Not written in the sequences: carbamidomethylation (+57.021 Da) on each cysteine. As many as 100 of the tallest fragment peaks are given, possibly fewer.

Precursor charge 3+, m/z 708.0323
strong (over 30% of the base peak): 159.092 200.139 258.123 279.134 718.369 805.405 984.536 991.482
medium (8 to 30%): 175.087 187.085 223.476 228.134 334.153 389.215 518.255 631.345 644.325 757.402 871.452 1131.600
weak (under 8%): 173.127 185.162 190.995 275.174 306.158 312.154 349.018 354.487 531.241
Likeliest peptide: NILKETDGIFWSSIENAGK
Match confidence: secure, 99%
Alternative assignments: none
Bonds covered: 10 of 18; Organism: Nitrososphaera viennensis; Neutral mass: 2121.075 Da; Order not fixed by the main ion series: N1-I2, L3-G8, A17-K19
Peak identities: 805.41 -> y8; 159.09 -> imm(W); 991.48 -> y9; 718.37 -> y7; 200.14 -> a2; 984.54 -> b9; 518.26 -> y5; 228.13 -> b2; 1131.60 -> b10; 389.22 -> y4; 871.45 -> b8; 334.15 -> FW internal; 631.35 -> y6; 306.16 -> FW-CO internal; 275.17 -> y3

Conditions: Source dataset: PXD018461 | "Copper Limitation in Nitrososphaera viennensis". The sample was taken from Nitrososphaera viennensis EN76. Conditions of this sample: strain: EN76; material: cells; treatment: copper limitation (TETA chelator); time: 13 days; extract: TRIzol protein extract. The digest was prepared with trypsin. Instrument for these spectra: Q Exactive Plus. Where isotope peaks gave a fragment's charge, it was converted to its singly charged m/z.